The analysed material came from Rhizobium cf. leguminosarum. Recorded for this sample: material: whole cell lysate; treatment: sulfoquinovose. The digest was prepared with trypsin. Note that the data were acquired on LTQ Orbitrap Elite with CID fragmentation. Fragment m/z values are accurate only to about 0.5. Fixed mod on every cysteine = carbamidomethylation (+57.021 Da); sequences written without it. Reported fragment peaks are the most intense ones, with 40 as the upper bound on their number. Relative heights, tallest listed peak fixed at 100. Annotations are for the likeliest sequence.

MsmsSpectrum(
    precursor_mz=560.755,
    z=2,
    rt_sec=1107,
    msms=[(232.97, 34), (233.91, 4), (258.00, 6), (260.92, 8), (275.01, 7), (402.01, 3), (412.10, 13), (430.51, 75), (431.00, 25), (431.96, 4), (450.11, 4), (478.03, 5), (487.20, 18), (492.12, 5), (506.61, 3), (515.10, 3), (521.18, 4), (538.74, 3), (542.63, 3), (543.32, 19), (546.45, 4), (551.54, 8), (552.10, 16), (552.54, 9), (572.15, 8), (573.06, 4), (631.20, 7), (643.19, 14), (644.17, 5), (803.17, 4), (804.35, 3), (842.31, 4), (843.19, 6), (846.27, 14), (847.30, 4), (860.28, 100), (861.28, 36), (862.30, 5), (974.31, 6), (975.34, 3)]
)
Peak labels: 275.01 y2, 412.10 y3, 572.15 y4, 643.19 y5, 803.17 y6, 860.28 y7, 430.51 y7++, 487.20 y8++, 260.92 b2, 478.03 b4, 846.27 b7, 974.31 b8, 258.00 y2-NH3, 842.31 y7-H2O, 843.19 y7-NH3, 232.97 a2, 450.11 a4, 521.18 a5, 551.54 precursor-H2O++, 552.54 precursor-NH3++, 573.06 y4 isotope, 644.17 y5 isotope, 847.30 b7 isotope, 861.28 y7 isotope, 975.34 b8 isotope
Sequence: FIGCACHQK
Certainty: high, 99%
Chemical formula: C47H73N15O13S2 | Calculated mass: 1119.4954 Da | Intensity explained: 79% | Bond coverage: 8 of 8 | Residues whose order the peaks leave open: none